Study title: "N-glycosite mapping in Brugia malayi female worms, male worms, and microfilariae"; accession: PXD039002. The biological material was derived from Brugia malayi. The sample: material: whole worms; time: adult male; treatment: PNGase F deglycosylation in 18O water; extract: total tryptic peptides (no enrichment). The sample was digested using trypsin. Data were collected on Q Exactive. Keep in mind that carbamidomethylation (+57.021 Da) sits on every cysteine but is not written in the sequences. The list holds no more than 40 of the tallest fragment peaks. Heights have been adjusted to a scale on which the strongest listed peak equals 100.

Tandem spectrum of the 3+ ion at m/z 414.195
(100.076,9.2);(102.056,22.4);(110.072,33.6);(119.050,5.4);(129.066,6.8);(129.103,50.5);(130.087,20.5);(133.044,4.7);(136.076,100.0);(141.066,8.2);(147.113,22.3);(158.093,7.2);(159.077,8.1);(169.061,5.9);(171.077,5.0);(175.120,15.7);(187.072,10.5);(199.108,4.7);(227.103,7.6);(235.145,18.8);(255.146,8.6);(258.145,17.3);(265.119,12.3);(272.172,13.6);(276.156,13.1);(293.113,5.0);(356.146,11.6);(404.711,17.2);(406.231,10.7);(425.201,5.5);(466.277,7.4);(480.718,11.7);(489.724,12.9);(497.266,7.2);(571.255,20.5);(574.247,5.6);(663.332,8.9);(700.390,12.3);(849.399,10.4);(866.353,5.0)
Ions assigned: 147.113 -> y1 +K, 276.156 -> y2 +E, 663.332 -> y6, 849.399 -> y8 +GE, 425.201 -> y8++, 489.724 -> y9++ +E, 571.255 -> y10++ +Y, 129.103 -> y1-H2O, 130.087 -> y1-NH3, 258.145 -> y2-H2O, 480.718 -> y9-H2O++, 235.145 -> a2, 159.077 -> internal EG-CO, 169.061 -> internal EG-H2O, 187.072 -> internal EG, 265.119 -> internal YE-CO, 293.113 -> internal YE, 102.056 -> E immonium, 136.076 -> Y immonium
Peptide candidates:
1. VYEGEGSKDEK (confidence 0.99)
Chemical formula: C52H81N13O22; Theoretical neutral mass: 1239.5619 Da; Explained intensity: 65%; Cleavages seen: 6 of 10; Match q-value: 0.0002; Measured neutral mass: 1239.563 Da; Order taken from the database: G4-E5, G6-D9